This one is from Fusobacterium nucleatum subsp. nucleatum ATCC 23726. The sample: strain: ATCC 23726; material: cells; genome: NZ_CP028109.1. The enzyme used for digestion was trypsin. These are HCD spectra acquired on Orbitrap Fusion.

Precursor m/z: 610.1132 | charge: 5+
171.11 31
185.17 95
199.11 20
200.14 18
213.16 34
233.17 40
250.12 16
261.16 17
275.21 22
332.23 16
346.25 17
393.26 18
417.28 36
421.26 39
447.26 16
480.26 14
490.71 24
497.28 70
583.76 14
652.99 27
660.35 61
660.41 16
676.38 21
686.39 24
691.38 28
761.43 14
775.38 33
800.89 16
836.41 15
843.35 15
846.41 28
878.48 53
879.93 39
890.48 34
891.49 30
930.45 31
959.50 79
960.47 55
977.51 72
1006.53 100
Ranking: {"VLAHPASVDSIPTSANQEDHVSMGSVAAKK": 0.99}
Modifications: none | Theoretical neutral mass: 3045.5189 Da | Protein: Histidine ammonia-lyase 1 (hutH1, Q8RFC2) | Precursor neutral mass: 3045.530 Da | Residues whose order the peaks leave open: V1-L2, A3-H4, P5-S7, V8-D9, N16-V21, S22-M23, G24-V26
Marked peaks: internal VA = 171.11; a2 = 185.17; internal PT = 199.11; internal AK = 200.14; b2 = 213.16; y2 = 275.21; y3 = 346.25; a4 = 393.26; y4 = 417.28; b4 = 421.26; b10-H2O 2+ = 480.26; y19 3+ = 652.99; y7 = 660.41; b7 = 676.38; y15 2+ = 800.89; y16 2+ = 836.41; y9 = 878.48; y17 2+ = 879.93; b9 = 890.48; y18 2+ = 930.45; b10-H2O = 959.50; b10 = 977.51
Apparently also in the isolation window: LFNADYPPQR, 2+, precursor 610.81. Ions: b2 = 261.16; y4 = 497.28; y5 = 660.35; y6 = 775.38; y7 = 846.41